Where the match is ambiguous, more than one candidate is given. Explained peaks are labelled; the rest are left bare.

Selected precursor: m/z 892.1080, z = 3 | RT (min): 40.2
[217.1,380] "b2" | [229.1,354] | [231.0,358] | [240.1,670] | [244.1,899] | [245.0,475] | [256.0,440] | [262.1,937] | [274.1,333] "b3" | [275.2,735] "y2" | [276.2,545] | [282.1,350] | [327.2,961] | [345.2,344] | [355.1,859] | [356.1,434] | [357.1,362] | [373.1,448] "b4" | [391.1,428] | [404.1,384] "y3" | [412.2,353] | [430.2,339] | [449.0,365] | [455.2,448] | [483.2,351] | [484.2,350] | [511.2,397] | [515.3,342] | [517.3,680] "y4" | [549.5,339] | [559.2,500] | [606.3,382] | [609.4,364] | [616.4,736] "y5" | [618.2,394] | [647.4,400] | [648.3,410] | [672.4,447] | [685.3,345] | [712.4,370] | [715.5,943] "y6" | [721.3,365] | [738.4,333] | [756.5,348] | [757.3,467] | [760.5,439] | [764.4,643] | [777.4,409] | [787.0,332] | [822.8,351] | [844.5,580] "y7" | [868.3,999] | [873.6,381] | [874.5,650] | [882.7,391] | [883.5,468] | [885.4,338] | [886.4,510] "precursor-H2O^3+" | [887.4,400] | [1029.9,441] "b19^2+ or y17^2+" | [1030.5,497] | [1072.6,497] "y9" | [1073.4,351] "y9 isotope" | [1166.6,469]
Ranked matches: {"ESGVAGDPWKEETDTDLEVVLEKK": "high"}
Modifications: none
Elemental formula: C116H184N28O44
Precursor mass error: +0.0 ppm
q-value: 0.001

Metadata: In terms of species, the sample is from Homo sapiens. Conditions of this sample: strain: HEK293A; material: cells; genotype: co-transfected NTD-RRP1B and CTD-PP1g split TurboID; treatment: biotin labeling; time: 4 h biotin labeling; extract: streptavidin affinity purification, on-bead digestion. Peptides were produced with trypsin as the protease. Note that the data were acquired on LTQ Orbitrap with HCD fragmentation. Fragment masses are of low resolution, good to about 0.5 m/z.